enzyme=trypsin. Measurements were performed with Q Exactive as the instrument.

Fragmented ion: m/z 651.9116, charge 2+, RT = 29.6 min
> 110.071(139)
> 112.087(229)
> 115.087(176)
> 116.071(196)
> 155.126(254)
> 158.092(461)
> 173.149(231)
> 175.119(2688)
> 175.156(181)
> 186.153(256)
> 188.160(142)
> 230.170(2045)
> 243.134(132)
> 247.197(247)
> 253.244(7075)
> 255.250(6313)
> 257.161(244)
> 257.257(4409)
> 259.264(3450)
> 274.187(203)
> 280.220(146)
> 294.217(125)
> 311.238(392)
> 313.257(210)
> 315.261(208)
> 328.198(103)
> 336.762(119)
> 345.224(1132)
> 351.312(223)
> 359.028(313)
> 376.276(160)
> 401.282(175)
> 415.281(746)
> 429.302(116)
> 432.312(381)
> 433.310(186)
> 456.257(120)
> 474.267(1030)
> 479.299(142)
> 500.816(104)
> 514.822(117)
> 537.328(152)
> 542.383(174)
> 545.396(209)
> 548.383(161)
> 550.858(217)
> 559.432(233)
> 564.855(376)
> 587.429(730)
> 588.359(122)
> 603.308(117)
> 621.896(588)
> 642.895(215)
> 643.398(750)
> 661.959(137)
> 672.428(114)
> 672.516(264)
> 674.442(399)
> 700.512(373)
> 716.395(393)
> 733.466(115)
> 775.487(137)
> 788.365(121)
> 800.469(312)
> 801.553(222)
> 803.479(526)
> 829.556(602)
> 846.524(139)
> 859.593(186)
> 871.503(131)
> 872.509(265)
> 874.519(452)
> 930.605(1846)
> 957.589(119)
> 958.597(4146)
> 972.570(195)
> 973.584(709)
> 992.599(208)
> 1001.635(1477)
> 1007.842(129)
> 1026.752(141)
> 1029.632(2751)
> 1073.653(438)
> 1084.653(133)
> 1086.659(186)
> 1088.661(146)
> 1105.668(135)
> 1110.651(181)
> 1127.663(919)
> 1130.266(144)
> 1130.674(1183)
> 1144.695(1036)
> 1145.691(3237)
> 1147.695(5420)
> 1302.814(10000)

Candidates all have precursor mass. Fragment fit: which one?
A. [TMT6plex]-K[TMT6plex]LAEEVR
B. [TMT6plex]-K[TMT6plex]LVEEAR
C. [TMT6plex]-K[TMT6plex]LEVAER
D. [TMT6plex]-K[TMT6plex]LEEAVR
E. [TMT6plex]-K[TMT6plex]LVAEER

The answer is D, [TMT6plex]-K[TMT6plex]LEEAVR. The b and y ions that match come to 8 for A, 6 for B, 8 for C, 12 for D and 6 for E.

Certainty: 99%
Fragment assignments:
- 1302.814: precursor+
- 958.597: b4+
- 1029.632: b5+
- 175.119: y1+
- 230.170: whole tag
- 930.605: a4+
- 1001.635: a5+
- 345.224: y3+
- 474.267: y4+
- 643.398: precursor-NH3++
- 587.429: b1+
- 829.556: b3+
- 158.092: y1-NH3+
- 716.395: y6+
- 564.855: b6++
- 700.512: b2+
- 672.516: a2+
- 257.161: y2-NH3+
- 559.432: a1+
- 112.087: imm(R-NH3)
- 801.553: a3+
- 274.187: y2+
- 456.257: y4-H2O+
- 603.308: y5+
- 328.198: y3-NH3+